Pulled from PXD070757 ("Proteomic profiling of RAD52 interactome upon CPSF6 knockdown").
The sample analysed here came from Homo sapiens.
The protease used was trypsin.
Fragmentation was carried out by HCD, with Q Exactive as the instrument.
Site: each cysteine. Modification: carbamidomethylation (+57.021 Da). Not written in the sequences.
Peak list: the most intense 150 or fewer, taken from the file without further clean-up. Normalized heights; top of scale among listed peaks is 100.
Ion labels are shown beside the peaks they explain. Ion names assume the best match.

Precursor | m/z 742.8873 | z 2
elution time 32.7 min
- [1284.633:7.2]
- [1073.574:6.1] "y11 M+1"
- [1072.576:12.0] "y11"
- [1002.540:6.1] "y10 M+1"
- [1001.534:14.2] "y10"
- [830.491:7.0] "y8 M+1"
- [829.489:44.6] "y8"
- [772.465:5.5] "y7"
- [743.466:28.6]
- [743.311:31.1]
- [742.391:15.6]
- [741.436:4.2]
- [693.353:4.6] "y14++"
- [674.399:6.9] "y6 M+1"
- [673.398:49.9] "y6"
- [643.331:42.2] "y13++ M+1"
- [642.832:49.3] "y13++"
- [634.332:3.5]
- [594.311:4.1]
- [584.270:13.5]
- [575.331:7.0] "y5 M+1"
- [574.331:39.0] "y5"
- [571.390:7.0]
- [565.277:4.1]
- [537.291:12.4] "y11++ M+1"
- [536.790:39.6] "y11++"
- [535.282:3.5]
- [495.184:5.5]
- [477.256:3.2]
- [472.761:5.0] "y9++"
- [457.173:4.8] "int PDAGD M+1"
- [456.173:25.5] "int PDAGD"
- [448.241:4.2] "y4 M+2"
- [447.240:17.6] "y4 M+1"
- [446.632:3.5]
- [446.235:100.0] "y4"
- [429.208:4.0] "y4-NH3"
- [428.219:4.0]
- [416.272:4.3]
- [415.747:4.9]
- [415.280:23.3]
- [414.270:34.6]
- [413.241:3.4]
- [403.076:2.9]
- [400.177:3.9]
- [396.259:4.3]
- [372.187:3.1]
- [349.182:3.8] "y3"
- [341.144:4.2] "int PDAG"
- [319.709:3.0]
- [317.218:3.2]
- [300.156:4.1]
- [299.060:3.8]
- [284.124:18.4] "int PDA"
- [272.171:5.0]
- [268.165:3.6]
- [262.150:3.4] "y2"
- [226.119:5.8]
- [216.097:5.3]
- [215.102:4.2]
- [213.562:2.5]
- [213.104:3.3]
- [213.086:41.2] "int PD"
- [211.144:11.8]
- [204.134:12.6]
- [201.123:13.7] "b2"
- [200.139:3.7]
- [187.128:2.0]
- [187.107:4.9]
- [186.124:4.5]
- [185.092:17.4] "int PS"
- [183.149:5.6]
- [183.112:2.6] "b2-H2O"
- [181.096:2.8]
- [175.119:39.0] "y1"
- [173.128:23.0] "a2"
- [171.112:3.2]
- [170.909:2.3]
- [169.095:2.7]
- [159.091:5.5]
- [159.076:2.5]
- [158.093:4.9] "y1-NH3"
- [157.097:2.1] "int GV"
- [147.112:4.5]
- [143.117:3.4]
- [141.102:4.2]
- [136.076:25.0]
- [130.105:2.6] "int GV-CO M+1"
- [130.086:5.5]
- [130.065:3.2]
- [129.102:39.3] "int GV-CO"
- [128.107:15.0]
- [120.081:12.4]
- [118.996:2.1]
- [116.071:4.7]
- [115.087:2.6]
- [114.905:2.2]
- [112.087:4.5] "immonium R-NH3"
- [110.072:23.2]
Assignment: VTPDAGDGVVKPSSR
Estimated probability: 0.99
Not ruled out: none found
Modifications: none | Calculated monoisotopic mass: 1483.7631 Da | Share of listed intensity explained: 62% | Bond coverage: 13 of 14 | Source protein: DNA repair protein RAD52 homolog (RAD52, P43351) | Protein positions: 334-348 | Taxon: Homo sapiens | Precursor neutral mass: 1483.760 Da | Residues whose order the peaks leave open: P3-D4